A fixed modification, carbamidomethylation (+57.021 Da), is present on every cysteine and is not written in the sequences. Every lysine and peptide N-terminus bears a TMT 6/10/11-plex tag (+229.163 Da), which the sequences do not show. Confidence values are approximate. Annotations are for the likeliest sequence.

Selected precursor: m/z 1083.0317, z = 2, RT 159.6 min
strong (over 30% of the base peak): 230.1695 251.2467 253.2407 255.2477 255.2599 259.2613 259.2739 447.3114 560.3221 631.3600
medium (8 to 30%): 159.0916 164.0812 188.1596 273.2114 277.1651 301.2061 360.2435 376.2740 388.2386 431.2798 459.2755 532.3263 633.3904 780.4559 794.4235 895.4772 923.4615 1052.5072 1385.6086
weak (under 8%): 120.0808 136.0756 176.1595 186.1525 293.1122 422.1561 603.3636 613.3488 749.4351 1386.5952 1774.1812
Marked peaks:
376.27,y1
447.31,y2
633.39,y3
780.46,y4
895.48,y5
301.21,b1
388.24,b2
459.28,b3
560.32,b4
631.36,b5
794.42,b6
923.46,b7
1052.51,b8
1385.61,b11
613.35,b5-18
273.21,a1
360.24,a2
431.28,a3
532.33,a4
603.36,a5
422.16,int. YEE
120.08,immonium F
136.08,immonium Y
159.09,immonium W
230.17,cleaved tag
Proposed sequence: ASATAYEEMSDFWAK (confidence 0.99)
Mods: only the fixed ones | Calculated monoisotopic mass: 2164.0553 Da | Error: -3.0 ppm | Matched intensity: 48% | Source protein: Succinate dehydrogenase (Ubiquinone) cytochrome b560 subunit (MGAL_10B013900, A0A8B6HKE5) | Taxon: Mytilus galloprovincialis | Observed mass: 2164.049 Da | Order not fixed by the main ion series: M9-S10

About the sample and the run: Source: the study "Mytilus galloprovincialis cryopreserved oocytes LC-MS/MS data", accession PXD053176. The biological source of the sample is Mytilus galloprovincialis. Sample details: material: oocytes; multiplexed conditions: seawater control, DMSO 1.5 M, ethylene glycol 1.5 M, each cryoprotectant with flash freezing or monitored slow freezing; fraction: 5. Protein cleavage by trypsin. The spectra were recorded on LTQ Orbitrap Elite.